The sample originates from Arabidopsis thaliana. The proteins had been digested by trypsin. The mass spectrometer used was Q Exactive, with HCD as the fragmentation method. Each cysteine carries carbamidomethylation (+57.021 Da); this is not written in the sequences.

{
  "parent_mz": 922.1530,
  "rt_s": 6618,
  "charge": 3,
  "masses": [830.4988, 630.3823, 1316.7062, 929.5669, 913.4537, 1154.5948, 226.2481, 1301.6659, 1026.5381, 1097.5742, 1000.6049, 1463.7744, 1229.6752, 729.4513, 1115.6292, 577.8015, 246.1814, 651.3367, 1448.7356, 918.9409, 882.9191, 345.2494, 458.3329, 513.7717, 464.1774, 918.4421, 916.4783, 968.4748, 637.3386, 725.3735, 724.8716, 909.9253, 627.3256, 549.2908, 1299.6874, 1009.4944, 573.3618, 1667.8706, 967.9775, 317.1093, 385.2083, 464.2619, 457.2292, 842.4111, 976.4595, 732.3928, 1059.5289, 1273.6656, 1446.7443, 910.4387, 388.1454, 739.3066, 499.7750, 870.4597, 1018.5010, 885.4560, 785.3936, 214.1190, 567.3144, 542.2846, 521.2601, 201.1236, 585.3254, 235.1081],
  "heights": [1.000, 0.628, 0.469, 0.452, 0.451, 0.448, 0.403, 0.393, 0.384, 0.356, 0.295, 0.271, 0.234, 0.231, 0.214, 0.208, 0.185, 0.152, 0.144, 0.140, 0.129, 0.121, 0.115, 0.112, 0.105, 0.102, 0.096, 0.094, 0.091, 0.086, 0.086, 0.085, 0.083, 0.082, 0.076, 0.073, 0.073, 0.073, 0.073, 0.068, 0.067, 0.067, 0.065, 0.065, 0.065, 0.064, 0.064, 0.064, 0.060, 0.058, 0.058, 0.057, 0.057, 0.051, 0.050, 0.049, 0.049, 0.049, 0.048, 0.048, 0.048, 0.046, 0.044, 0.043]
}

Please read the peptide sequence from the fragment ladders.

Taking the precursor at m/z 922.1530 with its charge of 3+, we get a neutral mass of 2763.437 Da.

y ladder (C-terminus first), start = water + proton (19.018):
y2 246.1814: +227.1636 = a gap that may be K + V (this step gives no order)
y3 345.2494: +99.0680 = V
y4 458.3329: +113.0835 = L/I
y5 573.3618: +115.0289 = D
y6 630.3823: +57.0205 = G
y7 729.4513: +99.0690 = V
y8 830.4988: +101.0475 = T
y9 929.5669: +99.0681 = V
y10 1000.6049: +71.0380 = A
y11 1115.6292: +115.0243 = D
y12 1229.6752: +114.0460 = N
y13 1316.7062: +87.0310 = S
y14 1463.7744: +147.0682 = F
y16 1667.8706: +204.0962 = a gap that may be F + G (this step gives no order)
Gap between the last y ion and the whole peptide (MH+): 1096.57 = an unresolved gap

From the N-terminus, the b series, with one proton (1.007) as its origin:
b 214.1190: +213.1117 = a gap that may be G + R, or N + V (this step gives no order)
b 464.2619: +250.1429 = a gap that may be H + L/I (this step gives no order)
b 627.3256: +163.0637 = Y
b 785.3936: +158.0680 = a gap that may be A + S, or G + T (this step gives no order)
b 842.4111: +57.0175 = G
b 913.4537: +71.0426 = A
b 1026.5381: +113.0844 = L/I
b 1097.5742: +71.0361 = A
b 1154.5948: +57.0206 = G
b 1301.6659: +147.0711 = F
b 1448.7356: +147.0697 = F

The steps fix [213.1117 Da][250.1429 Da]Y[158.0680 Da]GALAGFFSNDAVTVGDLV[227.1636 Da], where a mass stands for residues that they leave open. L stands for leucine or isoleucine, which have the same mass.

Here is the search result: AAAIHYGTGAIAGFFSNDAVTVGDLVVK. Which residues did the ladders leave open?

213.1117: AAA, 213.111 by calculation
250.1429: IH, 250.143 by calculation
158.0680: GT, 158.069 by calculation
227.1636: VK, 227.163 by calculation
Peptide mass: 2763.423 Da (calculated).

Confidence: 0.99
Peak annotations: int(VT) at 201.1236 | b3 at 214.1190 | int(FS) at 235.1081 | y2 at 246.1814 | int(SND) at 317.1093 | y3 at 345.2494 | int(VGDL) at 385.2083 | int(SNDA) at 388.1454 | b10^2 at 457.2292 | y4 at 458.3329 | int(FSND) at 464.1774 | b5 at 464.2619 | b11^2 at 513.7717 | b12^2 at 549.2908 | y5 at 573.3618 | b13^2 at 577.8015 | b6 at 627.3256 | y6 at 630.3823 | b14^2 at 651.3367 | b15^2 at 724.8716 | b15^2 13C at 725.3735 | y7 at 729.4513 | y14^2 at 732.3928 | b8 at 785.3936 | y8 at 830.4988 | b9 at 842.4111 | b18^2 at 882.9191 | a10 at 885.4560 | b19-17^2 at 909.9253 | b10 at 913.4537 | precursor-17^3 at 916.4783 | b19^2 at 918.4421 | b19^2 13C at 918.9409 | y9 at 929.5669 | b20^2 at 967.9775 | b20^2 13C at 968.4748 | y10 at 1000.6049 | b21-18^2 at 1009.4944 | b21^2 at 1018.5010 | b11 at 1026.5381 | b12 at 1097.5742 | y11 at 1115.6292 | b13 at 1154.5948 | y12 at 1229.6752 | a14 at 1273.6656 | y13-17 at 1299.6874 | b14 at 1301.6659 | y13 at 1316.7062 | y14-17 at 1446.7443 | b15 at 1448.7356 | y14 at 1463.7744 | y16 at 1667.8706